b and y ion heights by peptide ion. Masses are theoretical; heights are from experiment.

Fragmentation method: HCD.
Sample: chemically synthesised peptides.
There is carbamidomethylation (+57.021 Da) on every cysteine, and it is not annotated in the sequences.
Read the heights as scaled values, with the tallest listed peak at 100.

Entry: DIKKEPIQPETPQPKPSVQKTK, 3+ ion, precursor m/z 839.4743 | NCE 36
147.113 , 21.00 y1
229.118 , 12.00 b2
248.160 , 46.00 y2
357.213 , 7.00 b3
376.255 , 23.00 y3
476.777 , 5.00 b8++
485.308 , 16.00 b4
504.314 , 12.00 y4
506.811 , 6.00 y9++
589.824 , 4.00 b10++
603.382 , 6.00 y5
614.351 , 66.99 b5
619.367 , 24.00 y11++
640.348 , 4.00 b11++
669.891 , 18.01 y12++
690.414 , 6.00 y6
734.412 , 8.00 y13++
752.904 , 4.00 b13++
782.938 , 39.99 y14++
787.467 , 100.00 y7
846.968 , 4.00 y15++
915.562 , 6.00 y8
952.036 , 30.00 y17++
952.546 , 56.98 b8
1012.615 , 66.99 y9
1016.557 , 5.00 y18++
1080.605 , 11.00 y19++
1237.726 , 41.99 y11
1279.689 , 6.00 b11
1338.774 , 6.00 y12
1564.869 , 11.00 y14

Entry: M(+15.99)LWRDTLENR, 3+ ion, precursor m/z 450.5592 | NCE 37
175.119 , 72.02 y1
261.127 , 4.00 b2
266.148 , 2.00 y4++
289.162 , 100.00 y2
418.204 , 79.98 y3
452.236 , 27.00 y7++
531.289 , 42.99 y4
545.275 , 100.00 y8++
601.817 , 33.01 y9++
632.336 , 39.99 y5
718.334 , 5.00 b5
747.363 , 38.99 y6
819.382 , 3.00 b6

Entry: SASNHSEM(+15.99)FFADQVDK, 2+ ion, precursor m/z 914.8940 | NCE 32
147.113 , 42.99 y1
159.076 , 16.00 b2
246.108 , 5.00 b3
262.140 , 100.00 y2
360.151 , 4.00 b4
361.208 , 42.99 y3
430.664 , 3.00 b8++
489.267 , 46.00 y4
497.210 , 41.99 b5
504.198 , 10.00 b9++
577.732 , 10.00 b10++
584.242 , 27.00 b6
604.294 , 33.01 y5
613.251 , 4.00 b11++
670.764 , 8.00 b12++
675.331 , 30.00 y6
713.285 , 30.00 b7
734.794 , 4.00 b13++
735.322 , 21.00 y12++
784.328 , 2.00 b14++
792.343 , 7.00 y13++
822.399 , 23.00 y7
835.859 , 9.00 y14++
860.320 , 21.00 b8
969.468 , 18.01 y8
1007.389 , 26.00 b9
1116.503 , 6.00 y9
1154.457 , 14.00 b10
1225.494 , 10.00 b11
1245.546 , 8.00 y10
1332.578 , 17.00 y11
1340.521 , 16.00 b12
1468.580 , 10.00 b13
1567.648 , 4.00 b14
1682.675 , 2.00 b15

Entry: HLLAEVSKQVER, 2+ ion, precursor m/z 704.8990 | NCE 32
175.119 , 9.00 y1
251.150 , 75.00 b2
304.162 , 3.00 y2
364.234 , 13.00 b3
435.271 , 6.00 b4
523.285 , 5.00 y9++
531.289 , 4.00 y4
564.314 , 6.00 b5
579.828 , 9.00 y10++
636.370 , 13.00 y11++
659.383 , 4.00 y5
663.382 , 4.00 b6
746.416 , 14.00 y6
845.484 , 17.00 y7
974.527 , 20.00 y8
1045.564 , 42.99 y9
1158.648 , 100.00 y10
1234.679 , 2.00 b11
1271.732 , 18.01 y11

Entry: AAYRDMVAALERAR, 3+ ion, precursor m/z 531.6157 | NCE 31
143.081 , 4.00 b2
175.119 , 14.00 y1
201.632 , 9.00 y3++
246.156 , 2.00 y2
322.696 , 2.00 y5++
354.660 , 2.00 b6++
358.214 , 3.00 y6++
393.733 , 3.00 y7++
404.195 , 2.00 b7++
439.713 , 3.00 b8++
508.787 , 14.00 y9++
531.300 , 100.00 y4
566.301 , 11.00 y10++
577.273 , 5.00 b5
644.384 , 2.00 y5
674.346 , 6.00 b12++
708.313 , 7.00 b6
709.864 , 5.00 b13++
807.382 , 7.00 b7
878.419 , 6.00 b8
949.456 , 5.00 b9
1191.583 , 2.00 b11

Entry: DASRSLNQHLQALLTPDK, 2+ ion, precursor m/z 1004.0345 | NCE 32
147.113 , 20.00 y1
262.140 , 17.50 y2
359.193 , 68.75 y3
430.204 , 6.25 b4
460.240 , 28.76 y4
505.244 , 18.75 b9++
561.786 , 22.50 b10++
573.324 , 8.75 y5
625.815 , 54.98 b11++
661.334 , 100.00 b12++
686.408 , 6.25 y6
717.876 , 50.00 b13++
774.418 , 17.50 b14++
824.942 , 10.00 b15++
885.504 , 3.75 y8
930.982 , 5.00 b17++
946.521 , 8.75 y17++
1009.481 , 16.25 b9
1122.565 , 13.75 b10
1250.624 , 8.75 b11
1321.661 , 6.25 b12
1434.745 , 13.75 b13
1547.829 , 16.25 b14
1577.865 , 3.75 y14
1648.877 , 13.75 b15

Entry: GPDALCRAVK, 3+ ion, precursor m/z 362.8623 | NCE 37
147.113 , 62.01 y1
155.081 , 42.99 b2
246.181 , 10.00 y2
270.108 , 16.00 b3
317.179 , 8.00 y5++
317.218 , 9.00 y3
341.146 , 2.00 b4
373.721 , 20.00 y6++
409.239 , 12.00 y7++
466.753 , 10.00 y8++
473.319 , 14.00 y4
633.350 , 100.00 y5
746.434 , 50.00 y6
770.361 , 2.00 b7
817.471 , 7.00 y7
932.498 , 3.00 y8

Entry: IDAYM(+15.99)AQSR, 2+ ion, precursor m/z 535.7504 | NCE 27
175.119 , 6.00 y1
229.118 , 100.00 b2
262.151 , 20.00 y2
300.155 , 50.98 b3
304.645 , 6.00 y5++
386.176 , 27.00 y6++
390.210 , 20.00 y3
421.695 , 37.99 y7++
461.247 , 68.02 y4
463.219 , 7.00 b4
479.208 , 9.00 y8++
608.282 , 95.02 y5
610.254 , 5.00 b5
681.291 , 2.00 b6
771.345 , 62.01 y6
809.350 , 2.00 b7
842.383 , 99.02 y7
957.409 , 87.99 y8